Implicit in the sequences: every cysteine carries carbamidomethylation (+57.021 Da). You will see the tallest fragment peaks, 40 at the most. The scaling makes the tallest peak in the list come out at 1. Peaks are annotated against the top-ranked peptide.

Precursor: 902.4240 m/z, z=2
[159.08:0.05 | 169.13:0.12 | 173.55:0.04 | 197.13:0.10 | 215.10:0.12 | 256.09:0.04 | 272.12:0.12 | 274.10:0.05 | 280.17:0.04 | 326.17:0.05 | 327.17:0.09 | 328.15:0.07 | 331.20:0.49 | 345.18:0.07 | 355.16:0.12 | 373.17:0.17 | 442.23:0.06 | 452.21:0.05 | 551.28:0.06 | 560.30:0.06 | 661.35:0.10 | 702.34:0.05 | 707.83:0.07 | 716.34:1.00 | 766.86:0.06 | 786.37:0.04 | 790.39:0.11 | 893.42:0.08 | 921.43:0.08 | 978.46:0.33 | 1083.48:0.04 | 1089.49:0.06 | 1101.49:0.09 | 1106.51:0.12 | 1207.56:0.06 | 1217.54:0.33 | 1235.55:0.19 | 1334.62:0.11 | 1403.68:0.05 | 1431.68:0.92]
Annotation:
int. GT: 159.08
int. PV-CO: 169.13
int. PV: 197.13
b2: 215.10
int. DGT-H2O: 256.09
b3: 272.12
int. DGT: 274.10
int. PVT[Formyl]: 326.17
int. TQP: 327.17
y3: 331.20
a4: 345.18
b4-H2O: 355.16
b4: 373.17
y4-NH3: 442.23
b5-H2O: 452.21
b6-H2O: 551.28
y5: 560.30
y6: 661.35
y13-NH3++: 707.83
y13++: 716.34
y14++: 766.86
y15-H2O++: 786.37
y7: 790.39
precursor-H2O++: 893.42
y8: 921.43
y9: 978.46
y10-NH3: 1089.49
y10: 1106.51
y11-H2O: 1217.54
y11: 1235.55
y12: 1334.62
y13: 1431.68
Peptide: VDGTPVT[Formyl]QGMETTQPSK
Certainty: highly likely
Other candidates: n/a
Error: -1.2 ppm
Share of listed intensity explained: 92%
Precursor neutral mass: 1802.833 Da
Order taken from the database: V1-D2, T13-Q14, P15-K17

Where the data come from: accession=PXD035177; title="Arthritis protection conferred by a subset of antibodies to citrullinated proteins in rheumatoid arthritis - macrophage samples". Origin (species): Mus musculus. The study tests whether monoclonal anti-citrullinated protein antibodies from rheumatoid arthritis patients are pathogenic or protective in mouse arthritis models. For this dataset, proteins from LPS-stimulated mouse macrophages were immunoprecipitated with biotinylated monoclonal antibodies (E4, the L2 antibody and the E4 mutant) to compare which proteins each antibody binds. The peptides result from digestion with trypsin. The spectra come from Orbitrap Fusion Lumos, and fragmentation was by HCD.